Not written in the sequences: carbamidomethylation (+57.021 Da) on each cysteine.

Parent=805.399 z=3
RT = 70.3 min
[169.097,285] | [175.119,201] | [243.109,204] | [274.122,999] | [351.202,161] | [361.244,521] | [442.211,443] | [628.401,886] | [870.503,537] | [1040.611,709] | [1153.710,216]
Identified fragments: 169.10 (internal-PA); 243.11 (internal-NQ); 274.12 (b2); 361.24 (y3); 442.21 (b4); 628.40 (y6); 870.50 (y8); 1040.61 (y10)
Best candidate: LCPAPCESSCVLGINQPAVTIK, 90%
Intensity explained: 89%
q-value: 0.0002
Precursor neutral mass: 2413.175 Da
Residues whose order the peaks leave open: L1-C2, P3-A4, P5-L12, G13-I14, N15-Q16, P17-V19, T20-K22

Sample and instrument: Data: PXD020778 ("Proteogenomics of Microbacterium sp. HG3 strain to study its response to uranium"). Sample: Microbacterium sp. Sample conditions: strain: HG3. The proteins were cleaved with trypsin. The mass spectrometer used for acquisition was Q Exactive HF.